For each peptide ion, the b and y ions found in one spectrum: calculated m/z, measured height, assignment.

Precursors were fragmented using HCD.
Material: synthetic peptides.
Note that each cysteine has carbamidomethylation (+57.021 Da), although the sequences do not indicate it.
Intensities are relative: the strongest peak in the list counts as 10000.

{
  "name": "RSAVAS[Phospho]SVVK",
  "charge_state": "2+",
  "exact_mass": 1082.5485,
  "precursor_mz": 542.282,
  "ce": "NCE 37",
  "ms2": [[147.113, 10000, "y(1)"], [244.140, 300, "b(2)"], [246.181, 6201, "y(2)"], [315.178, 200, "b(3)"], [345.250, 300, "y(3)"], [414.246, 1700, "b(4)"], [432.282, 300, "y(4)"], [485.283, 1300, "b(5)"], [838.382, 400, "b(8)"]]
}

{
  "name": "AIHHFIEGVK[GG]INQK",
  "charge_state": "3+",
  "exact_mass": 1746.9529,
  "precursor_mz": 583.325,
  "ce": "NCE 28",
  "ms2": [[147.113, 2800, "y(1)"], [185.128, 2200, "b(2)"], [275.171, 1100, "y(2)"], [303.661, 1400, "b(5)++"], [322.187, 3000, "b(3)"], [360.203, 1700, "b(6)++"], [372.722, 2900, "y(5)++"], [389.214, 5698, "y(3)"], [422.256, 2000, "y(6)++"], [424.724, 3501, "b(7)++"], [450.767, 1899, "y(7)++"], [453.235, 3799, "b(8)++"], [459.246, 2600, "b(4)"], [502.298, 8101, "y(4)"], [502.769, 1300, "b(9)++"], [515.288, 700, "y(8)++"], [606.315, 6802, "b(5)"], [623.838, 2100, "b(10)++"], [645.364, 400, "y(10)++"], [680.380, 600, "b(11)++"], [713.894, 3000, "y(11)++"], [719.399, 3999, "b(6)"], [744.436, 10000, "y(5)"], [782.423, 4600, "y(12)++"], [843.505, 1100, "y(6)"], [848.441, 3401, "b(7)"], [900.526, 5400, "y(7)"], [905.463, 6001, "b(8)"], [1004.531, 4399, "b(9)"], [1029.569, 3501, "y(8)"], [1289.721, 500, "y(10)"]]
}

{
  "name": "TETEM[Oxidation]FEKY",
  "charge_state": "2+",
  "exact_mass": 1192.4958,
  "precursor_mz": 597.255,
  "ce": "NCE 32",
  "ms2": [[182.081, 2700, "y(1)"], [231.098, 10000, "b(2)"], [310.176, 5298, "y(2)"], [332.145, 900, "b(3)"], [439.219, 1500, "y(3)"], [461.188, 800, "b(4)"], [482.210, 300, "y(7)++"], [586.287, 2500, "y(4)"], [608.223, 700, "b(5)"], [733.323, 2700, "y(5)"], [755.292, 300, "b(6)"], [862.365, 1700, "y(6)"], [884.334, 300, "b(7)"], [963.413, 7402, "y(7)"], [1092.455, 600, "y(8)"]]
}

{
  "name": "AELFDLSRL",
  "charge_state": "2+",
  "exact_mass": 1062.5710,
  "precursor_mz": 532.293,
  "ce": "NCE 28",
  "ms2": [[132.102, 100, "y(1)"], [201.087, 8398, "b(2)"], [288.203, 400, "y(2)"], [314.171, 3000, "b(3)"], [375.235, 1700, "y(3)"], [375.711, 400, "y(6)++"], [432.253, 1000, "y(7)++"], [461.239, 200, "b(4)"], [488.319, 2500, "y(4)"], [576.266, 200, "b(5)"], [603.346, 8301, "y(5)"], [750.414, 10000, "y(6)"], [863.499, 6201, "y(7)"], [992.541, 200, "y(8)"]]
}

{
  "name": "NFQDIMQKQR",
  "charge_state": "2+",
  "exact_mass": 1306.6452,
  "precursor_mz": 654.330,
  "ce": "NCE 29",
  "ms2": [[175.119, 1801, "y(1)"], [262.119, 3101, "b(2)"], [303.178, 2100, "y(2)"], [390.177, 2200, "b(3)"], [402.231, 600, "y(6)++"], [431.272, 2200, "y(3)"], [459.745, 500, "y(7)++"], [505.204, 2600, "b(4)"], [523.774, 3799, "y(8)++"], [559.331, 2000, "y(4)"], [597.308, 4099, "y(9)++"], [618.288, 500, "b(5)"], [690.372, 6802, "y(5)"], [803.456, 4199, "y(6)"], [918.483, 10000, "y(7)"], [1046.541, 8901, "y(8)"]]
}

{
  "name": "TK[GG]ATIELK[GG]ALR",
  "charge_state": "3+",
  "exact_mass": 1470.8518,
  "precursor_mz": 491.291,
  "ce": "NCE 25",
  "ms2": [[175.119, 2800, "y(1)"], [288.203, 3000, "y(2)"], [301.193, 4299, "y(4)++"], [315.184, 300, "b(5)++"], [344.193, 2000, "b(2)"], [357.735, 5698, "y(5)++"], [359.240, 9199, "y(3)"], [379.706, 1000, "b(6)++"], [415.230, 1000, "b(3)"], [422.256, 1500, "y(6)++"], [436.248, 300, "b(7)++"], [478.798, 600, "y(7)++"], [516.278, 2500, "b(4)"], [529.322, 700, "y(8)++"], [557.317, 1801, "b(8)++"], [564.840, 2200, "y(9)++"], [592.835, 700, "b(9)++"], [601.378, 10000, "y(4)"], [629.362, 5601, "b(5)"], [649.377, 700, "b(10)++"], [685.909, 600, "y(10)++"], [714.462, 5498, "y(5)"], [758.404, 7402, "b(6)"], [843.505, 2900, "y(6)"], [871.488, 2700, "b(7)"], [956.589, 200, "y(7)"]]
}

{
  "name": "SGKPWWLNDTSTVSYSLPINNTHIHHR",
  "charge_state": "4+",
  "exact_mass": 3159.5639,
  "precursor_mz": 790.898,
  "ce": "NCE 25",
  "ms2": [[175.119, 1000, "y(1)"], [619.829, 6001, "y(10)++"], [676.371, 2000, "y(11)++"], [719.887, 3999, "y(12)++"], [742.367, 2000, "b(6)"], [769.381, 1000, "y(20)+++"], [801.418, 3999, "y(13)++"], [844.934, 10000, "y(14)++"], [894.469, 2000, "y(15)++"], [988.508, 2000, "y(17)++"]]
}

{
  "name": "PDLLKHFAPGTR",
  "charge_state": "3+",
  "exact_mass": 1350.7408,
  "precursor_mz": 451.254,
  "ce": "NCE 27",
  "ms2": [[175.119, 500, "y(1)"], [213.087, 3000, "b(2)"], [215.624, 2000, "y(4)++"], [251.143, 100, "y(5)++"], [326.171, 1801, "b(3)"], [333.188, 500, "y(3)"], [352.708, 600, "b(6)++"], [393.206, 3601, "y(7)++"], [426.242, 1500, "b(7)++"], [430.241, 10000, "y(4)"], [439.255, 1000, "b(4)"], [457.254, 1300, "y(8)++"], [461.761, 3601, "b(8)++"], [501.278, 3799, "y(5)"], [513.796, 1200, "y(9)++"], [567.350, 300, "b(5)"], [570.338, 3000, "y(10)++"], [627.851, 6401, "y(11)++"], [648.346, 4399, "y(6)"], [704.409, 200, "b(6)"], [785.405, 2300, "y(7)"], [913.500, 300, "y(8)"], [922.515, 400, "b(8)"]]
}

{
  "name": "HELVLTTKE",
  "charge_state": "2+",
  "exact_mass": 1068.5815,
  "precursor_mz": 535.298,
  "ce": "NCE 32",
  "ms2": [[148.060, 900, "y(1)"], [240.134, 800, "b(4)++"], [267.109, 10000, "b(2)"], [276.155, 6099, "y(2)"], [377.203, 2800, "y(3)"], [380.193, 4500, "b(3)"], [461.771, 300, "b(8)++"], [478.251, 2400, "y(4)"], [479.261, 8198, "b(4)"], [591.335, 1801, "y(5)"], [592.345, 6499, "b(5)"], [690.403, 1100, "y(6)"], [693.393, 2800, "b(6)"], [794.441, 2300, "b(7)"], [803.487, 3899, "y(7)"], [932.530, 3101, "y(8)"]]
}

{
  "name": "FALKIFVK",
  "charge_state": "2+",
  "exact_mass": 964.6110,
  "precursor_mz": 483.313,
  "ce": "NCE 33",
  "ms2": [[147.113, 10000, "y(1)"], [219.113, 8901, "b(2)"], [246.181, 3000, "y(2)"], [317.718, 600, "y(5)++"], [332.197, 1500, "b(3)"], [374.260, 3000, "y(6)++"], [393.250, 4099, "y(3)"], [409.779, 6201, "y(7)++"], [460.292, 800, "b(4)"], [506.334, 4399, "y(4)"], [573.376, 3000, "b(5)"], [634.429, 6201, "y(5)"], [720.444, 3101, "b(6)"], [747.513, 7798, "y(6)"], [818.550, 3601, "y(7)"], [819.513, 2200, "b(7)"]]
}

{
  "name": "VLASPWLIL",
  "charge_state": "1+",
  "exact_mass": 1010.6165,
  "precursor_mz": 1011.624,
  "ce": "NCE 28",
  "ms2": [[213.160, 1500, "b(2)"], [245.186, 1200, "y(2)"], [371.229, 1400, "b(4)"], [641.402, 5098, "y(5)"], [654.361, 4500, "b(6)"], [767.445, 8599, "b(7)"], [880.529, 10000, "b(8)"], [912.555, 3401, "y(8)"]]
}